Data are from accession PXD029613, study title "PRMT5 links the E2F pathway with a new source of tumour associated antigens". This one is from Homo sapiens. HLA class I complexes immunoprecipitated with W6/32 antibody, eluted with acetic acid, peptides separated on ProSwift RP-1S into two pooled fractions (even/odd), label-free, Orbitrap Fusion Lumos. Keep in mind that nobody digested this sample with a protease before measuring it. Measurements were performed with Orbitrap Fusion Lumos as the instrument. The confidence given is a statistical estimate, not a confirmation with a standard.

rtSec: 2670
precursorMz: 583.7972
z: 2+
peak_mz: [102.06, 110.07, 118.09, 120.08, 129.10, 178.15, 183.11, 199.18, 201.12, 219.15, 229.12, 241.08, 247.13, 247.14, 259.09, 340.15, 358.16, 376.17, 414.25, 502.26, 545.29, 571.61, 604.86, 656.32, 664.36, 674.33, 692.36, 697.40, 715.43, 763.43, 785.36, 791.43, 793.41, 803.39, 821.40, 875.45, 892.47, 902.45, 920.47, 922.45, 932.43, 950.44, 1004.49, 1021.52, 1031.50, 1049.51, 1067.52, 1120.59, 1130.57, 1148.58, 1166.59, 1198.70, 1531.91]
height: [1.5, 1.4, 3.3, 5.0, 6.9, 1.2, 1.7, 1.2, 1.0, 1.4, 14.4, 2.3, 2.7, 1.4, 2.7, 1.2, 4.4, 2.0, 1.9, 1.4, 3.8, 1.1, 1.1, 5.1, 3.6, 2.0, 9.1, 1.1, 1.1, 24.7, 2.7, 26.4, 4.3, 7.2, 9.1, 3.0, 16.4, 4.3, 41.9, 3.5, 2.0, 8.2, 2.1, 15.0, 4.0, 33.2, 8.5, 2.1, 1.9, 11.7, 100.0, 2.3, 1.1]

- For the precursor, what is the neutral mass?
  1165.580 Da, the result of (m/z minus 1.00728) times 2.

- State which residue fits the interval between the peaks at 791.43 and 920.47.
  The two peaks differ by 129.04; this matches glutamate (E), residue mass 129.04.

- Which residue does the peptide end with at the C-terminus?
  Valine (V)

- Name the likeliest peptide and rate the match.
  REKMFVEEV
Confidence: very high

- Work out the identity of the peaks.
    102.06 immonium E
  118.09 y1
  120.08 immonium F
  229.12 y2-H2O
  247.13 y2
  358.16 y3-H2O
  376.17 y3
  414.25 b3
  545.29 b4
  664.36 a5
  692.36 b5
  763.43 a6
  791.43 b6
  892.47 a7
  902.45 b7-H2O
  920.47 b7
  1021.52 a8
  1031.50 b8-H2O
  1049.51 b8
  1166.59 precursor

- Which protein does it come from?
  Alanine--tRNA ligase, cytoplasmic (AARS1, P49588), residues 511 to 519.

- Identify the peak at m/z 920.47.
  The peak at m/z 920.47 is assigned to b7, which represents the first 7 residues (REKMFVE), charge 1+.

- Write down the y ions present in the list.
  y1, y2 and y3.